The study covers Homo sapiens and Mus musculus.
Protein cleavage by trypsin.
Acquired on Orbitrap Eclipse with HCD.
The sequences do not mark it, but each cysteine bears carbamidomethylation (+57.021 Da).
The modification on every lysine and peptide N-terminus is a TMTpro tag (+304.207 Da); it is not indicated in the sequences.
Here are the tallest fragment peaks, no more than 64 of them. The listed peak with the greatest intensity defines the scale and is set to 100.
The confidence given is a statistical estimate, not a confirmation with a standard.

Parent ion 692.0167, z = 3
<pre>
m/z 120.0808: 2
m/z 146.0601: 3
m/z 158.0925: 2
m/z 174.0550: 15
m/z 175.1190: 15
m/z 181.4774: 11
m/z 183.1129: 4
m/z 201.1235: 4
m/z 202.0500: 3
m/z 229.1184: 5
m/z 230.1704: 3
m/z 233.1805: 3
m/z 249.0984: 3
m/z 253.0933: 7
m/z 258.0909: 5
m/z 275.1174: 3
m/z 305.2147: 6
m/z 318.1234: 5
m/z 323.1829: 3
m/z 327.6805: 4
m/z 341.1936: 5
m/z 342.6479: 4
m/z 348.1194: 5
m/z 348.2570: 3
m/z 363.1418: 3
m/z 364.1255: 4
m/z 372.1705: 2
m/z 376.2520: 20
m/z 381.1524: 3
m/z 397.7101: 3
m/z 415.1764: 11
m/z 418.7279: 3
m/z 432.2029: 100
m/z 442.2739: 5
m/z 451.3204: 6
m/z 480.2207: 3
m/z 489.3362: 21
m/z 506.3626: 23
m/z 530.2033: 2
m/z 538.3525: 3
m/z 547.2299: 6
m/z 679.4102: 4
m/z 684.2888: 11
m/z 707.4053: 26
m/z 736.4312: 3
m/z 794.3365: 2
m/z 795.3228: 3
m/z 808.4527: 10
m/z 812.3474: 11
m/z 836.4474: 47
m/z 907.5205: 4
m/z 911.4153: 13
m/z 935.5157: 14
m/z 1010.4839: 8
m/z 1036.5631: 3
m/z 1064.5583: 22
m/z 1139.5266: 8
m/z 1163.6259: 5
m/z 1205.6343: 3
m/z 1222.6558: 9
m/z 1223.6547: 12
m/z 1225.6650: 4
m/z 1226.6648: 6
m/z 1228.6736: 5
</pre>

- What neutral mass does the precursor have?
  Applying (m/z − 1.00728) × 3 yields 2073.028 Da.

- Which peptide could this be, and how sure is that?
  ALW(+31.99)EVEVVQHDPCR
ID confidence: 0.90

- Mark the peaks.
  175.1190 [y1]; 432.2029 [y3]; 547.2299 [y4]; 684.2888 [y5]; 342.6479 [y5++]; 812.3474 [y6]; 911.4153 [y7]; 1010.4839 [y8]; 1139.5266 [y9]; 376.2520 [b1]; 489.3362 [b2]; 707.4053 [b3]; 836.4474 [b4]; 935.5157 [b5]; 1064.5583 [b6]; 1163.6259 [b7]; 158.0925 [y1-NH3]; 318.1234 [y2-NH3]; 415.1764 [y3-NH3]; 530.2033 [y4-NH3]; 794.3365 [y6-H2O]; 795.3228 [y6-NH3]; 348.2570 [a1]; 679.4102 [a3]; 808.4527 [a4]; 907.5205 [a5]; 1036.5631 [a6]; 201.1235 [int(EV-CO)]; 229.1184 [int(EV)]; 253.0933 [int(HD)]; 258.0909 [int(PC)]; 348.1194 [int(W(+31.99)E)]; 381.1524 [int(QHD)]; 480.2207 [int(VQHD)]; 305.2147 [tag ion]

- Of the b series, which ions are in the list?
  b1, b2, b3, b4, b5, b6 and b7.